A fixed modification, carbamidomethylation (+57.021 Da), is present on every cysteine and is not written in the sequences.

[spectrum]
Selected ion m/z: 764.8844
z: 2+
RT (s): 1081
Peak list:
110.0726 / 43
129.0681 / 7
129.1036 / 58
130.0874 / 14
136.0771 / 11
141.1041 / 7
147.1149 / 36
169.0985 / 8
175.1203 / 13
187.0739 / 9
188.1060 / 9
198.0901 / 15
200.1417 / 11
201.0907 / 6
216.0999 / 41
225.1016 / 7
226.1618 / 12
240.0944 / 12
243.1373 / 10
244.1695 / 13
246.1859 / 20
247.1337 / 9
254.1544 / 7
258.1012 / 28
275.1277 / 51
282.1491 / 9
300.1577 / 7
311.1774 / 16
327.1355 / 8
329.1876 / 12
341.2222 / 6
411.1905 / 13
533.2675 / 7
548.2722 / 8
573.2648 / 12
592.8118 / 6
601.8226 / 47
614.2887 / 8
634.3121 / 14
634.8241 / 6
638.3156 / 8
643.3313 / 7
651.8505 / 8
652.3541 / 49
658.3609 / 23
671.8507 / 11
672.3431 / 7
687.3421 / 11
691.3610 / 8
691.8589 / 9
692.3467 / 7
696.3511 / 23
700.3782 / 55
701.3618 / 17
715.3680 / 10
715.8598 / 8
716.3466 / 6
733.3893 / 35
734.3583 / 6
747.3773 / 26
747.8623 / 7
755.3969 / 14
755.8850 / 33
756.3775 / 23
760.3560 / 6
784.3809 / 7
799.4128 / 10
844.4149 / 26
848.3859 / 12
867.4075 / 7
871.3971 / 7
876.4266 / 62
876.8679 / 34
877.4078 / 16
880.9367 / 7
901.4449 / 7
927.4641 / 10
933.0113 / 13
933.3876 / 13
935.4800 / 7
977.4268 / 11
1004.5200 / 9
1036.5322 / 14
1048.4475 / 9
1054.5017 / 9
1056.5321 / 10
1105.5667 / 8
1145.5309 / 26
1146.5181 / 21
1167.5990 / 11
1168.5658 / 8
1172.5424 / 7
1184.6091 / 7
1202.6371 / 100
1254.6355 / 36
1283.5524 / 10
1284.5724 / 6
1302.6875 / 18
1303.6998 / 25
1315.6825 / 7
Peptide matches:
1. HHSITESVNYDVK 99%
PTMs: none
Molecular formula: C66H101N19O23
Precursor error: +14.7 ppm
Matched intensity: 25%
Cleavages seen: 8 of 12
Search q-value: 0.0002
Measured neutral mass: 1527.754 Da
Specificity: one end was not made by the enzyme
Residues the ladder does not order: T5-V8, N9-Y10
Assigned peaks:
m/z 110.0726: imm H
m/z 129.1036: y1-H2O
m/z 130.0874: y1-NH3
m/z 136.0771: imm Y
m/z 147.1149: y1
m/z 246.1859: y2
m/z 247.1337: a2
m/z 275.1277: b2
m/z 638.3156: y5
m/z 687.3421: y12-H2O^2+
m/z 696.3511: y12^2+
m/z 755.8850: p-H2O^2+
m/z 756.3775: p-NH3^2+
m/z 1054.5017: y9
m/z 1167.5990: y10
m/z 1168.5658: b10
m/z 1254.6355: y11
m/z 1283.5524: b11

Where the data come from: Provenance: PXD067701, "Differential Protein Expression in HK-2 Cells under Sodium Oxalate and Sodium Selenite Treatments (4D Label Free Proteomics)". The sample under study is from Homo sapiens. The sample: strain: HK-2; material: cells. Proteins were proteolysed with trypsin. Fragmentation by HCD; spectra measured on Q Exactive.